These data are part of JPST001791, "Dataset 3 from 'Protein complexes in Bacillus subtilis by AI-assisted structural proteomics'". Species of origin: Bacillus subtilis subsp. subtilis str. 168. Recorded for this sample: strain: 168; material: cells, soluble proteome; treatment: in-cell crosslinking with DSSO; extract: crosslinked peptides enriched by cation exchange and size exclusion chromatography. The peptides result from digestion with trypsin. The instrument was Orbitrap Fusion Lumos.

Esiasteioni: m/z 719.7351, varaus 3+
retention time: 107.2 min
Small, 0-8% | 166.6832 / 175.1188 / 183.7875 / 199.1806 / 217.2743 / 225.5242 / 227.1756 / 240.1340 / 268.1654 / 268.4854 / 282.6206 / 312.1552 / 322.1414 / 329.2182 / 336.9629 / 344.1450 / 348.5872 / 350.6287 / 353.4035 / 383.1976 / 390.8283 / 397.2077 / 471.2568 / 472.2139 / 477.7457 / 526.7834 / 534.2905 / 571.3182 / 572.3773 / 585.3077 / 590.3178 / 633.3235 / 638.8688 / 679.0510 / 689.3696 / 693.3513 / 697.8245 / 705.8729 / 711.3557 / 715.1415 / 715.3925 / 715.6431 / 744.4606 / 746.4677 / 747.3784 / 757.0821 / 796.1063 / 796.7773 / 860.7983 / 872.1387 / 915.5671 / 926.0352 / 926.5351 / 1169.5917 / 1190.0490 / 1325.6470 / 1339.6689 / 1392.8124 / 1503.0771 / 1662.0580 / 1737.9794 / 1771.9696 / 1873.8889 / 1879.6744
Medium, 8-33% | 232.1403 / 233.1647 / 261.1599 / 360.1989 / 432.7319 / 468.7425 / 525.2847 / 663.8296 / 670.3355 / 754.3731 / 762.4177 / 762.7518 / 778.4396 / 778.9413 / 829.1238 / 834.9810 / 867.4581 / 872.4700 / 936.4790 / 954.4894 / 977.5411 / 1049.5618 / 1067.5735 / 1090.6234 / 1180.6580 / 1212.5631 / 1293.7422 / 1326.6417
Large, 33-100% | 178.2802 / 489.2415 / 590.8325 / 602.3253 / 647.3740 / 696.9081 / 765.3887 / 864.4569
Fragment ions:
175.1188  y1
199.1806  int. IL-CO
227.1756  int. IL
232.1403  y2
240.1340  b3-H2O
360.1989  y3
383.1976  y6^2+
397.2077  int. PADI
432.7319  y7^2+
471.2568  b5
472.2139  y4-NH3
489.2415  y4
602.3253  y5
747.3784  y6-H2O
754.3731  b8
765.3887  y6
864.4569  y7
867.4581  b9
936.4790  b10-H2O
954.4894  b10
977.5411  y8
1049.5618  b11-H2O
1067.5735  b11
1090.6234  y9
1180.6580  b12
1293.7422  b13
1392.8124  b14
Call: ISGVNPADISILLVYLEQGR
ID confidence: 0.99
Modified residues: none | Formula: C97H161N25O30 | Theoretical neutral mass: 2156.1841 Da | Precursor error: -0.3 ppm | Share of listed intensity explained: 45% | Backbone bonds with an ion: 13 of 19 | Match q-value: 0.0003 | Source protein: tRNA uridine 5-carboxymethylaminomethyl modification enzyme MnmG (mnmG, P25812) | Protein positions: 603-622 | Species: Bacillus subtilis